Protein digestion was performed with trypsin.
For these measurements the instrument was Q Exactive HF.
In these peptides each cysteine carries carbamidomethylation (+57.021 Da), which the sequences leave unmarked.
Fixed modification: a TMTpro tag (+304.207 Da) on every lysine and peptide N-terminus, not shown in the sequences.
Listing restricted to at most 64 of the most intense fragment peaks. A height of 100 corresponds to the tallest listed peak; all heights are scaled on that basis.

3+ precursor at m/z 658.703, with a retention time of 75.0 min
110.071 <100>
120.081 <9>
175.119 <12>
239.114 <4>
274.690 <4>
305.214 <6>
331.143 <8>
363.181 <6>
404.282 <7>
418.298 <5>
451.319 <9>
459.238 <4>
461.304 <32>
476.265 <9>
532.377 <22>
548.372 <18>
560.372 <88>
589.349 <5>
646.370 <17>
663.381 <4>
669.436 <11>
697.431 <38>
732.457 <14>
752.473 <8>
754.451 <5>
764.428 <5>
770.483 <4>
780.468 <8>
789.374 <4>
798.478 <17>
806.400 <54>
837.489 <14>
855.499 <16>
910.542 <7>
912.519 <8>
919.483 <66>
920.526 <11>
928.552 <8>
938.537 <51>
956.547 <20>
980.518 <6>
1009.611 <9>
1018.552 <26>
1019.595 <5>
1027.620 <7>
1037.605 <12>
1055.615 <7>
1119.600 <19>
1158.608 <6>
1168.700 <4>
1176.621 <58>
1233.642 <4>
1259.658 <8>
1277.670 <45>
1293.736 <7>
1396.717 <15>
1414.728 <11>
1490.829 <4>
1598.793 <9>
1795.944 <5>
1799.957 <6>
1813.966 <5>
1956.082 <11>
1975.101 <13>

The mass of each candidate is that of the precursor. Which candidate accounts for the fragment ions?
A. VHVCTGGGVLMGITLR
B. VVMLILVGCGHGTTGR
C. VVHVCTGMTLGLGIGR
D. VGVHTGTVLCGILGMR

Final answer: D, VGVHTGTVLCGILGMR. Ion matches (b and y): 3 for A, 3 for B, 3 for C and 21 for D.

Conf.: 99%
Matched peaks: y1 +R 175.12, y3 +GM 363.18, y4 +L 476.27, y5 +I 589.35, y6 +G 646.37, y7 +C 806.40, y8 +L 919.48, y9 +V 1018.55, y10 +T 1119.60, y11 +G 1176.62, y12 +T 1277.67, y13 +H 1414.73, b1 +V 404.28, b2 +G 461.30, b3 +V 560.37, b4 +H 697.43, b5 +T 798.48, b6 +G 855.50, b7 +T 956.55, b8 +V 1055.62, b9 +L 1168.70, y4-NH3 459.24, y7-NH3 789.37, y11-H2O 1158.61, y12-H2O 1259.66, y13-H2O 1396.72, b5-H2O 780.47, b6-H2O 837.49, b7-H2O 938.54, b8-H2O 1037.61, a3 532.38, a4 669.44, a5 770.48, a7 928.55, a8 1027.62, internal HT 239.11, internal LCG 331.14, H immonium 110.07, whole tag 305.21